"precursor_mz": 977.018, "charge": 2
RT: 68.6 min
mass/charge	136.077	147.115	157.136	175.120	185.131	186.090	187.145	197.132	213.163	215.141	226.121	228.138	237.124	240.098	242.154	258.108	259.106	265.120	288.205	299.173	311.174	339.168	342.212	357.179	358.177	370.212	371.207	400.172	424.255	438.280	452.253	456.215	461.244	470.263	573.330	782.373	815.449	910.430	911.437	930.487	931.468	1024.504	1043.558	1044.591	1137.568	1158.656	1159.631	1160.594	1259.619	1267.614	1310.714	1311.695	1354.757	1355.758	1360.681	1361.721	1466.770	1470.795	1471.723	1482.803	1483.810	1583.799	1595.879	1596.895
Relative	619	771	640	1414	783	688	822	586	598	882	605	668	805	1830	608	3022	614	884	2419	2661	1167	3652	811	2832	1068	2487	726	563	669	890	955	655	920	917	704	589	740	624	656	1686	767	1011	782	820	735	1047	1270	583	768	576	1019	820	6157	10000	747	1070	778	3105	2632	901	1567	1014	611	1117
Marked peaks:
299.173,b3
370.212,b4
930.487,y8
1310.714,y12
1583.799,y14
342.212,a4
185.131,b2
1043.558,y9
147.115,y1
815.449,y7
573.330,y5
911.437,b9 M+1
157.136,a2
910.430,b9
1267.614,b12
Putative peptide: ALNALC(cam)D(-h2o)GLIDELNQALK
Reliability: high, 85%
Explained intensity: 19%
Bond coverage: 10 of 17
Precursor neutral mass: 1952.021 Da
Residues the ladder does not order: A1-L2, L5-C6, D7-L9, N14-L17

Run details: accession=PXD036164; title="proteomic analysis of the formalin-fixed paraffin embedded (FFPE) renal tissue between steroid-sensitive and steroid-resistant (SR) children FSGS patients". Derived from Homo sapiens. The sample: material: kidney biopsy, formalin-fixed paraffin-embedded; clinical group: focal segmental glomerulosclerosis (children). Proteins were digested with trypsin. The instrument was Q Exactive HF, and the fragmentation method was HCD.